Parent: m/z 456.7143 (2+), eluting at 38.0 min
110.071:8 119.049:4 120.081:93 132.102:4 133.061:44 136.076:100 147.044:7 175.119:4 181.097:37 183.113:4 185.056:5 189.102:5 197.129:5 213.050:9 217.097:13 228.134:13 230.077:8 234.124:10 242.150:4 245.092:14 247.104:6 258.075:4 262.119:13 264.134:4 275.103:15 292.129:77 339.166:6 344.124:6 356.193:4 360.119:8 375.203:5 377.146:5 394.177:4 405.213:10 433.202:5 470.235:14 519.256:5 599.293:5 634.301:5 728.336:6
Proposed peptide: YQLNFNN, 98%
Modified residues: none; Mass error: +0.3 ppm; Matched intensity: 70%; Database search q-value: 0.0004; Protein: Glucan endo-1,3-beta-D-glucosidase (Glu2, Q9XFW8); Protein positions: 330-336; Order not shown by the fragments: Y1-Q2
Ion assignments:
- y1, 133.06
- y2, 247.10
- y3, 394.18
- b2, 292.13
- b3, 405.21
- b4, 519.26
- y2-NH3, 230.08
- y3-NH3, 377.15
- b2-NH3, 275.10
- a2, 264.13
- LN internal, 228.13
- NF-CO internal, 234.12
- QL internal, 242.15
- NF internal, 262.12
- QLN internal, 356.19
- LNF internal, 375.20
- F immonium, 120.08
- Y immonium, 136.08

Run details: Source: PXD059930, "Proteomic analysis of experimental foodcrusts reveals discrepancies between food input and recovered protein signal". The proteins were cleaved with trypsin. For these measurements the instrument was Orbitrap Fusion and fragmentation was done by HCD.